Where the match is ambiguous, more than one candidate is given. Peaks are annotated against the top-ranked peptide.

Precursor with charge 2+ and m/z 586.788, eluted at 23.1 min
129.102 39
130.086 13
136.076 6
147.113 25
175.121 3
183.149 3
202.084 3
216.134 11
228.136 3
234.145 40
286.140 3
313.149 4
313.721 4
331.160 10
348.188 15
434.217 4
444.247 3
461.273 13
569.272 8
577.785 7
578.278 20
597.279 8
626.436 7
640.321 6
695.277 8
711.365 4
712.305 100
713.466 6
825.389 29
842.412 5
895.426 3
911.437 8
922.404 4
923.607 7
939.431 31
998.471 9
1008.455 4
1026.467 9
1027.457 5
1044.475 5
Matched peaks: y1 +K = 147.11; y2 +S = 234.15; y3 +N = 348.19; y4 +I = 461.27; b4 = 434.22; b5 +Y = 597.28; b6 +D = 712.31; b7 +I = 825.39; b8 +N = 939.43; b9 +S = 1026.47; y1-H2O = 129.10; y1-NH3 = 130.09; y2-H2O = 216.13; y3-NH3 = 331.16; y4-NH3 = 444.25; b6-NH3 = 695.28; b8-NH3 = 922.40; b9-H2O = 1008.46; a8 = 911.44; a9 = 998.47; p-H2O++ = 577.79; p-NH3++ = 578.28; NS internal = 202.08; IN internal = 228.14; imm Y = 136.08
Suggested sequence: RGYGYDINSK (99%)
Mods: none; Elemental formula: C51H77N15O17; Monoisotopic mass: 1171.5622 Da; Share of listed intensity explained: 85%; Cleavages seen: 6 of 9; Protein: Multiple inositol polyphosphate phosphatase 1 (minpp1a, A0A8P4GIA8); Residues: 305-314; Taxon: Dicentrarchus labrax; Precursor neutral mass: 1171.561 Da; Order not fixed by the main ion series: R1-G4

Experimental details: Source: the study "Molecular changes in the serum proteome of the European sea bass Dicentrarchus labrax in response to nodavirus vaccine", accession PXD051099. The sample is from Dicentrarchus labrax. Conditions of this sample: material: blood serum. The enzyme used for digestion was trypsin. The mass spectrometer used for acquisition was Orbitrap Exploris 480.